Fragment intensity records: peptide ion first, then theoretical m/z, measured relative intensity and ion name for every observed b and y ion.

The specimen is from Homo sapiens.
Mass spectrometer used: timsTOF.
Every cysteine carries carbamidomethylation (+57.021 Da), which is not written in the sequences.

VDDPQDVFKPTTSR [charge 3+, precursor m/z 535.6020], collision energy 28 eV
363.199 | 27 y3
464.246 | 69 y4
468.269 | 97 y8(2+)
525.783 | 43 y9(2+)
561.299 | 84 y5
638.338 | 66 y11(2+)
670.268 | 19 b6
672.328 | 53 b12(2+)
689.394 | 29 y6
695.852 | 100 y12(2+)
753.365 | 98 y13(2+)
836.462 | 45 y7
935.531 | 58 y8
1050.558 | 24 y9
1178.616 | 22 y10

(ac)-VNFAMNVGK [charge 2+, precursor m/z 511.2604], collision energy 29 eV
256.129 | 53 b2
303.203 | 42 y3
403.198 | 45 b3
417.246 | 54 y4
548.286 | 40 y5
605.275 | 31 b5
619.323 | 94 y6
719.318 | 50 b6
766.392 | 80 y7
818.387 | 27 b7
880.435 | 100 y8

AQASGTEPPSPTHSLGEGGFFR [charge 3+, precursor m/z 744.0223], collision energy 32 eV
271.140 | 59 b3
358.172 | 65 b4
516.241 | 29 b6
583.299 | 71 y5
652.823 | 58 y12(2+)
742.337 | 63 b8
744.865 | 71 y14(2+)
769.363 | 45 y7
793.392 | 37 y15(2+)
824.384 | 60 b17(2+)
857.913 | 62 y16(2+)
936.947 | 51 y18(2+)
980.463 | 100 y19(2+)
1015.982 | 44 y20(2+)